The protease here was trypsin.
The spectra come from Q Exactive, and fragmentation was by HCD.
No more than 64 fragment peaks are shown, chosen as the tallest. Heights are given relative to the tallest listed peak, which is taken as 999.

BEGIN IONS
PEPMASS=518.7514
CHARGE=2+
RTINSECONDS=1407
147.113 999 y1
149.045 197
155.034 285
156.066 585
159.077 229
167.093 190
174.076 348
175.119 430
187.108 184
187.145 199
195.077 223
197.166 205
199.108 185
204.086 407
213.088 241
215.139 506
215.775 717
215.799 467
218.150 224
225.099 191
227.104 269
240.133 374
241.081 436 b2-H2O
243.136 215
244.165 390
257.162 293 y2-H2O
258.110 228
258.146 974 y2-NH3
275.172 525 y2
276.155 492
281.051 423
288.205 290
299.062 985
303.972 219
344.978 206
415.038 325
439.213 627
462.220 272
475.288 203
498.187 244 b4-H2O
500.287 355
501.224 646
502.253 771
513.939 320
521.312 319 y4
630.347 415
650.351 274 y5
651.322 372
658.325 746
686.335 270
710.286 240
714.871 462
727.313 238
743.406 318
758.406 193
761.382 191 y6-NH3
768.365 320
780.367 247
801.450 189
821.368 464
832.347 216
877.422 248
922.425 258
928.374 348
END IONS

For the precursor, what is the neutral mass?
(m/z − 1.00728) × 2 = 1035.488 Da.

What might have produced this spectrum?
EEQEFVQK - high, 98%
Probably mixed in: KIGEEEIQKPEEK, charge 3, m/z 519.61; its peaks: 276.155 y2, 502.253 y4, 630.347 y5, 686.335 b6, 758.406 y6